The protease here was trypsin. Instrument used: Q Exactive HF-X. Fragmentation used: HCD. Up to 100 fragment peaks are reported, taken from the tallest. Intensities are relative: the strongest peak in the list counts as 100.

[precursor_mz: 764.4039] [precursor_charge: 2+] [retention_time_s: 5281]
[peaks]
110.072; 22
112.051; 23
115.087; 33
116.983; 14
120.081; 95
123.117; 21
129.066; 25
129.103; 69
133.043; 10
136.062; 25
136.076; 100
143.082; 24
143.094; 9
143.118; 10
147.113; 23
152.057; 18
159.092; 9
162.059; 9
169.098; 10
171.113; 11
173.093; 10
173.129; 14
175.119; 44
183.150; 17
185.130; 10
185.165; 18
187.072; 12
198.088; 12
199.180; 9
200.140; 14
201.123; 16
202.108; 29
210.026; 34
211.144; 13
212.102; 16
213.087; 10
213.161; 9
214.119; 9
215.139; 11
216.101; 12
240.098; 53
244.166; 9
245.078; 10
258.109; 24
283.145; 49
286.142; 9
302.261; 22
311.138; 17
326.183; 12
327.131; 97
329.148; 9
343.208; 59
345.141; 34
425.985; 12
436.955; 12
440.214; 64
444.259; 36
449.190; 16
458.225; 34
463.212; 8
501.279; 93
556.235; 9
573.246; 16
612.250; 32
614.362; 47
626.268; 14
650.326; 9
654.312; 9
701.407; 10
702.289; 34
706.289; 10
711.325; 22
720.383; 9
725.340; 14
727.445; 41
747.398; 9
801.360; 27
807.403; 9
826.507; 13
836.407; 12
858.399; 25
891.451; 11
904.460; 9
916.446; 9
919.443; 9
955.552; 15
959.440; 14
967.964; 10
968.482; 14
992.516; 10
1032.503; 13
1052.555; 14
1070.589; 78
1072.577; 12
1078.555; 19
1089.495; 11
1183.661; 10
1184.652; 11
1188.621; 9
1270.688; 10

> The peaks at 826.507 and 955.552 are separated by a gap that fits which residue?
Peak-to-peak difference 129.045; matches glutamate (E), residue mass 129.043.

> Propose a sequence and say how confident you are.
[Acetyl]-SQSIDEVLLGTPAR
Chance of being right: 0.99
Could also be: none in contention

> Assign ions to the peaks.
{"y1": 175.12, "y3": 343.21, "y4": 444.26, "y5": 501.28, "y6": 614.36, "y7": 727.45, "y8": 826.51, "y9": 955.55, "y10": 1070.59, "y11": 1183.66, "y12": 1270.69, "b2": 258.11, "b3": 345.14, "b4": 458.23, "b5": 573.25, "b6": 702.29, "b7": 801.36, "y3-NH3": 326.18, "y10-H2O": 1052.56, "b2-H2O": 240.10, "b3-H2O": 327.13, "b4-H2O": 440.21, "b5-NH3": 556.24}

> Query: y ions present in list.
y1, y3, y4, y5, y6, y7, y8, y9, y10, y11 and y12.

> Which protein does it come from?
HRDC domain-containing protein (Esi_0006_0068, D8LQE8), residues 2 to 15.